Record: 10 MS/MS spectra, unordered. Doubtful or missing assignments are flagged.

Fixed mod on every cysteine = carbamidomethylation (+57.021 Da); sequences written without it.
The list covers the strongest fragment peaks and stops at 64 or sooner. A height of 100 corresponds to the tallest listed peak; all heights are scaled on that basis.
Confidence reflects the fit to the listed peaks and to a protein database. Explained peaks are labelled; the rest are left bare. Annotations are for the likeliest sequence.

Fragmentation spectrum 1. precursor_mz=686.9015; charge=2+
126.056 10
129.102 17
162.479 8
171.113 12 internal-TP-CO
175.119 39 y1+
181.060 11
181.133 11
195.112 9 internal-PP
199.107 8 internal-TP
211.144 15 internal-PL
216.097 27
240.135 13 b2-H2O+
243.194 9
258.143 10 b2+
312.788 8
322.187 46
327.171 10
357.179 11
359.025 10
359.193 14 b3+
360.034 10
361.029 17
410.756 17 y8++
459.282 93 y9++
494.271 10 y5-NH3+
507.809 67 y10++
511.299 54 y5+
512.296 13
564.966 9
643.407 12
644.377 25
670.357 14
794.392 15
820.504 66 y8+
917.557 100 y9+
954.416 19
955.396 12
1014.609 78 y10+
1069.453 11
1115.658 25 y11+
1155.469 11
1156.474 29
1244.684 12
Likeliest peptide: KETPPPLVPPAAR [high]
Explained intensity: 62%
Cleavages seen: 6 of 12
Protein: Methylosome protein WDR77 (WDR77, Q9BQA1)
Protein positions: 3-15
Organism: Homo sapiens

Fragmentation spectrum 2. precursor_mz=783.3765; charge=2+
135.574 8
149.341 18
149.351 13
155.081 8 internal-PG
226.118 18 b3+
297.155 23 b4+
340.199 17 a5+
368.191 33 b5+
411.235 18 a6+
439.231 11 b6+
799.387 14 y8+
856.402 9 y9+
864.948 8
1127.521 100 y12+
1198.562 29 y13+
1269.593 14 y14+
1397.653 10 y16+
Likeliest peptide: APGAAAPSSGPGPCAAAR [fairly high]
Explained intensity: 87%
Cleavages seen: 7 of 17
Protein: Phosphatidylinositol 3,4,5-trisphosphate-dependent Rac exchanger 1 protein (PREX1, Q8TCU6)
Protein positions: 24-41
Organism: Homo sapiens

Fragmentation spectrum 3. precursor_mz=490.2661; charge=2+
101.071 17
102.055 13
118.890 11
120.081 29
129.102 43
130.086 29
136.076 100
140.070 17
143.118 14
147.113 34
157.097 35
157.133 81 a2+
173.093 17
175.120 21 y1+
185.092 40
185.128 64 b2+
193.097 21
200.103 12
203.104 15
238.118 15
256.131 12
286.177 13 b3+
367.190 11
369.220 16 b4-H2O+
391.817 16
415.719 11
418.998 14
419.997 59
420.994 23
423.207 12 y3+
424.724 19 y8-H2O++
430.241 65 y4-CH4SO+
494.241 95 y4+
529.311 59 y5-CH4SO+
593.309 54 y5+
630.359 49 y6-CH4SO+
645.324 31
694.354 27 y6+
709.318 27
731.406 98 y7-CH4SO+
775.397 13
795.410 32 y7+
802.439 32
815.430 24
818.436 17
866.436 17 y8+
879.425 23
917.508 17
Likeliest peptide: LATTVATM(+15.99)R [high]
Explained intensity: 48%
Cleavages seen: 7 of 8
Protein: Conserved oligomeric Golgi complex subunit 7 (COG7, P83436)
Protein positions: 758-766
Organism: Homo sapiens

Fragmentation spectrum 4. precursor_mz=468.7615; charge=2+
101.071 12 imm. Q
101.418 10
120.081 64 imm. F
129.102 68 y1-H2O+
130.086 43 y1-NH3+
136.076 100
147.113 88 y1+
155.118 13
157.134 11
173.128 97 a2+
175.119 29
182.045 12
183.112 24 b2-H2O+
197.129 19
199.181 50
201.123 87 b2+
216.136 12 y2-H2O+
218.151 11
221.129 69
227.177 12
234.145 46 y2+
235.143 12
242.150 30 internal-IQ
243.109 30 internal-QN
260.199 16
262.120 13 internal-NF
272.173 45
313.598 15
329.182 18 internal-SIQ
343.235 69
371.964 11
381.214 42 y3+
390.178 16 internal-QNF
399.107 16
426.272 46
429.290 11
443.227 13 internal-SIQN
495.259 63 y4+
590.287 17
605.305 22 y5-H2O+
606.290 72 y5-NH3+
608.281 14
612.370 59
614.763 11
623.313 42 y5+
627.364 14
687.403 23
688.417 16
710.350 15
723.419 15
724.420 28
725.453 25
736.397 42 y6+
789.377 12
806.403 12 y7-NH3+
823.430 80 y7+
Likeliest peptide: LSIQNFSK [high]
Explained intensity: 56%
Cleavages seen: 7 of 7
Protein: Retinoblastoma-associated protein (RB1, P06400)
Protein positions: 468-475
Organism: Homo sapiens

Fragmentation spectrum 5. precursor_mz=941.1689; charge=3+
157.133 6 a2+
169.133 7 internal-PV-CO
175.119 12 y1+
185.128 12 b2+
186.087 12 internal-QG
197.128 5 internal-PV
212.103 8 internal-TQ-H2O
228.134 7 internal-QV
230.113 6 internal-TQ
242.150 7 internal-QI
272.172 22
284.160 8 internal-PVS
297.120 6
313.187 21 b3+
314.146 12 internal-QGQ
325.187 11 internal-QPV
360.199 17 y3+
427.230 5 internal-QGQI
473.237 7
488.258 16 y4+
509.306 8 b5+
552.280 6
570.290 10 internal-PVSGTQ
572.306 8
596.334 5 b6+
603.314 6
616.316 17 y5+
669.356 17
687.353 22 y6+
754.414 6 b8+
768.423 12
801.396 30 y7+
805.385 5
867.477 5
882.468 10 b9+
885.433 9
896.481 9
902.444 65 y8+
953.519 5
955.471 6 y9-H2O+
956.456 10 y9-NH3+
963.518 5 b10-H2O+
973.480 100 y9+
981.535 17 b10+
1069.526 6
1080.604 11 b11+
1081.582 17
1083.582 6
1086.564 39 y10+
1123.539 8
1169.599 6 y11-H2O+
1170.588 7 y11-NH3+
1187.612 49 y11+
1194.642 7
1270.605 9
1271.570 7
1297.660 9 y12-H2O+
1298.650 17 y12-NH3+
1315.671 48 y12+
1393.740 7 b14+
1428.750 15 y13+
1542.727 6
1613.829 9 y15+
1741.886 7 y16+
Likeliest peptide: LAQPVSGTQVVQGQIQTLATNAQQGQR [high]
Explained intensity: 80%
Cleavages seen: 21 of 26
Protein: Nuclear transcription factor Y subunit gamma (NFYC, Q13952)
Protein positions: 253-279
Organism: Homo sapiens

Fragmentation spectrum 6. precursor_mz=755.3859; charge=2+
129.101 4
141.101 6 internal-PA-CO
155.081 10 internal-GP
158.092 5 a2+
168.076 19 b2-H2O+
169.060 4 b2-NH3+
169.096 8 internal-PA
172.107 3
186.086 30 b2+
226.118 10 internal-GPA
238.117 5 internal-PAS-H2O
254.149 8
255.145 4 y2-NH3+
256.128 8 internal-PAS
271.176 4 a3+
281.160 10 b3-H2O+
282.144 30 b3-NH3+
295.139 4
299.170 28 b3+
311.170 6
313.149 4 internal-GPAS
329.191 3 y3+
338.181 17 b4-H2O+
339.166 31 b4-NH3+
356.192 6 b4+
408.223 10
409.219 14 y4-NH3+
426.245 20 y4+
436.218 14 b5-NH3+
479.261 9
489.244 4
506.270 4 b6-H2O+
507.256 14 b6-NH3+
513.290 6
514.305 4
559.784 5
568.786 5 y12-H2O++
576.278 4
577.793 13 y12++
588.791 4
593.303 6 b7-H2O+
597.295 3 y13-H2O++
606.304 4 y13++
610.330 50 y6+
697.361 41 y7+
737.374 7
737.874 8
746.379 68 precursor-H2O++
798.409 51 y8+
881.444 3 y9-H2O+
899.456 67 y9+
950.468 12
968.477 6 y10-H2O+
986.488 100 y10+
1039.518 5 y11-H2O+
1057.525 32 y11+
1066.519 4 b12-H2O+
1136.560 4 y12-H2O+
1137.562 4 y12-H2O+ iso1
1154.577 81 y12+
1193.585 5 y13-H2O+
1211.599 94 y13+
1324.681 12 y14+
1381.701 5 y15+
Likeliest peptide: QGLGPASTTSPSPGPR [high]
Explained intensity: 91%
Cleavages seen: 12 of 15
Protein: Rho GTPase-activating protein 4 (ARHGAP4, P98171)
Protein positions: 890-905
Organism: Homo sapiens

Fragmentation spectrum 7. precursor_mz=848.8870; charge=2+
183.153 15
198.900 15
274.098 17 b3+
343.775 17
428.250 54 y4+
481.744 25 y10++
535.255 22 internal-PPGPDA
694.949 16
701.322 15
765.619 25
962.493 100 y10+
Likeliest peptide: DSATSEGSPPGPDAPPSK [low]

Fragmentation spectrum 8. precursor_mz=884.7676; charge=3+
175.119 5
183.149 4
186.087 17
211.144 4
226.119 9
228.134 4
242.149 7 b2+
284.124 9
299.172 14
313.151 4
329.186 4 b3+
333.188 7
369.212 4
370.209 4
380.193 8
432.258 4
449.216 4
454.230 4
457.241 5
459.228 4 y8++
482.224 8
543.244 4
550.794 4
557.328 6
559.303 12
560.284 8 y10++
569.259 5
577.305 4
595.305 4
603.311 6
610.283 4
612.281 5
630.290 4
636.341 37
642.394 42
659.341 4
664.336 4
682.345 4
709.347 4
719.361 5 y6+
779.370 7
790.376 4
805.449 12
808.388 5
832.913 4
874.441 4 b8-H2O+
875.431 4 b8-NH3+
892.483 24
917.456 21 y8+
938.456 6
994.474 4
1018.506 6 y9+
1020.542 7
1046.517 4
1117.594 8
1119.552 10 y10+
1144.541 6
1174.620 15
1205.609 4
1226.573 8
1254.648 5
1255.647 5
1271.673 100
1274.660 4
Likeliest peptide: LQSLDTSFLEQGDVTTPTSEQVEK [medium]

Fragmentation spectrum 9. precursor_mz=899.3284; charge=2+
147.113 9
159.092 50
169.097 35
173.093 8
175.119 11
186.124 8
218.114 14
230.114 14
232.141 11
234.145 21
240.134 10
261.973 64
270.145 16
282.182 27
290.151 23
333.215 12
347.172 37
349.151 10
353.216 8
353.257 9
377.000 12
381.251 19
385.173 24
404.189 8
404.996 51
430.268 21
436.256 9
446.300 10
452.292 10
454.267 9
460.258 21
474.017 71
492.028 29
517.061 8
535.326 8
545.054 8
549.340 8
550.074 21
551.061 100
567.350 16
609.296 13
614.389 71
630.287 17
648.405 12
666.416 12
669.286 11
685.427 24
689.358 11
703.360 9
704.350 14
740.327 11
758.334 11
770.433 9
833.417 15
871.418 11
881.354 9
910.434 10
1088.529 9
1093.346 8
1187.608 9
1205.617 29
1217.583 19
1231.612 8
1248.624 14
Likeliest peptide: no peptide assigned

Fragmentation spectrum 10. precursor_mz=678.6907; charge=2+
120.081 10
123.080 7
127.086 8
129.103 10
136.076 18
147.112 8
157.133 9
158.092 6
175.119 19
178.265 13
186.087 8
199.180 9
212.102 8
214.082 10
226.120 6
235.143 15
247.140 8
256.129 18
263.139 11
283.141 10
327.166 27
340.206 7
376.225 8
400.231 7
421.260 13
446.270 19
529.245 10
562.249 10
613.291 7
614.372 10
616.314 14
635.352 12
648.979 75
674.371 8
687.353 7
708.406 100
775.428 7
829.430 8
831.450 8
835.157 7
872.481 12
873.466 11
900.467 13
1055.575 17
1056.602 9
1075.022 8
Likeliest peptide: not identified

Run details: The specimen is from Homo sapiens. Recorded for this sample: strain: OSU-CLL; material: cells; treatment: alkyne-tagged analog 19; time: 2 h; extract: click-chemistry biotin azide streptavidin pull-down, tryptic digest. Digestion protease: trypsin. The instrument was Orbitrap Fusion Lumos, and the fragmentation method was HCD.